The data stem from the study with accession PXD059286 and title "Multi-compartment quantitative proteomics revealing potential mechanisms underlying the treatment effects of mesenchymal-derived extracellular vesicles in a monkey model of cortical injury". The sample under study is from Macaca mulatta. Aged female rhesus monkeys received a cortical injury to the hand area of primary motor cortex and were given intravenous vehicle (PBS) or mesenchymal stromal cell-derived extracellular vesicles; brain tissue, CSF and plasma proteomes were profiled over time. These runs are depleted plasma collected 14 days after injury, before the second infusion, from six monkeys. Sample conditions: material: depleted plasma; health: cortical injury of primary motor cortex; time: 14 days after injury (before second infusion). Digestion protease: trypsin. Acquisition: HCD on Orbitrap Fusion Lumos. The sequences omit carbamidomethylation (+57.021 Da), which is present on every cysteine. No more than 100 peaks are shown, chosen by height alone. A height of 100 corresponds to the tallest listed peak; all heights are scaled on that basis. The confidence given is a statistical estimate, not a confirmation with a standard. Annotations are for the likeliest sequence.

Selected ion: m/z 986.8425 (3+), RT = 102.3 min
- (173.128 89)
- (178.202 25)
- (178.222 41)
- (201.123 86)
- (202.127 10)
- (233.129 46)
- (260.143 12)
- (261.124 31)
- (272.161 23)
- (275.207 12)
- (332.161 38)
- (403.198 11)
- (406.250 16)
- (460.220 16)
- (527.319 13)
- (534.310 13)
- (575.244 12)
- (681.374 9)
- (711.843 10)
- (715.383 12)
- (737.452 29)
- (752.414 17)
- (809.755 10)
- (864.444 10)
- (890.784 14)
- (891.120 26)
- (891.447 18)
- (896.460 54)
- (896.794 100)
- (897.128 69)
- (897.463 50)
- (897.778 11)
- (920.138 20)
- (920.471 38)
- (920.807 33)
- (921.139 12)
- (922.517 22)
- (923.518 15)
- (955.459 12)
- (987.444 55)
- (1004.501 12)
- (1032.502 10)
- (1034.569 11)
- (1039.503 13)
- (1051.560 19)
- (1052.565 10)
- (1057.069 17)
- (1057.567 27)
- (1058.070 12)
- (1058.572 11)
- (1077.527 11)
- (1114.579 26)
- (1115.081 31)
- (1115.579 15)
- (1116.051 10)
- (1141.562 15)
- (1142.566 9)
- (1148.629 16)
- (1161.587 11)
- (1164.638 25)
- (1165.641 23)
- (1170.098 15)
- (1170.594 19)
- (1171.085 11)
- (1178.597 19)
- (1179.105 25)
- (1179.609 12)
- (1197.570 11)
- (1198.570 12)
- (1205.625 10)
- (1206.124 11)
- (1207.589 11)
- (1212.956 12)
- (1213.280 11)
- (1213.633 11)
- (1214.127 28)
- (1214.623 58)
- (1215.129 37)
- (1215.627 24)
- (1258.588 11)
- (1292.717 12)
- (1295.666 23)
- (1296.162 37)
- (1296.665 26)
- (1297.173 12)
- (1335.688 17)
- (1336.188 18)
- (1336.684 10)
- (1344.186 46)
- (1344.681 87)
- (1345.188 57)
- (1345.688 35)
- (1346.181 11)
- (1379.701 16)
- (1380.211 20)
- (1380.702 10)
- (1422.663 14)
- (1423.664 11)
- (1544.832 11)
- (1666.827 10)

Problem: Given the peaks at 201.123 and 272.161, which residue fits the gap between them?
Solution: Taking the difference yields 71.038, in agreement with alanine (A), residue mass 71.037.

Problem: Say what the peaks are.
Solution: 275.21 y2 +KK, 406.25 y3 +M, 534.31 y4 +Q, 681.37 y5 +F, 752.41 y6 +A, 922.52 y8 +GL, 1051.56 y9 +E, 1164.64 y10 +L, 1292.72 y11 +Q, 715.38 y12^2+ +H, 1057.07 y18^2+, 1114.58 y19^2+ +D, 1178.60 y20^2+ +Q, 1214.13 y21^2+ +A, 1295.67 y22^2+ +Y, 1344.19 y23^2+ +P, 896.46 y23^3+, 1379.70 y24^2+ +A, 920.14 y24^3+, 201.12 b2 +SL, 272.16 b3 +A, 1666.83 b15, 1170.10 y20-17^2+, 1205.63 y21-17^2+, 1335.69 y23-17^2+, 173.13 a2, 332.16 internal APY, 403.20 internal APYA, 460.22 internal PYAQ, 575.24 internal PYAQD, 202.13 b2 M+1, 896.79 y23^3+ M+1, 897.13 y23^3+ M+2, 897.46 y23^3+ M+3, 920.47 y24^3+ M+1, 920.81 y24^3+ M+2, 921.14 y24^3+ M+3, 923.52 y8 M+1, 1052.57 y9 M+1, 1057.57 y18^2+ M+1, 1058.07 y18^2+ M+2, 1058.57 y18^2+ M+3, 1115.08 y19^2+ M+1, 1115.58 y19^2+ M+2, 1165.64 y10 M+1, 1170.59 y20-17^2+ M+1, 1179.11 y20^2+ M+1, 1179.61 y20^2+ M+2, 1206.12 y21-17^2+ M+1, 1214.62 y21^2+ M+1, 1215.13 y21^2+ M+2, 1215.63 y21^2+ M+3, 1296.16 y22^2+ M+1, 1296.67 y22^2+ M+2, 1297.17 y22^2+ M+3, 1336.19 y23-17^2+ M+1, 1336.68 y23-17^2+ M+2, 1344.68 y23^2+ M+1, 1345.19 y23^2+ M+2, 1345.69 y23^2+ M+3, 1380.21 y24^2+ M+1, 1380.70 y24^2+ M+2

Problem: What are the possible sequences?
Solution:
* SLAPYAQDAQEKLNHQLEGLAFQMKK (confidence 99%)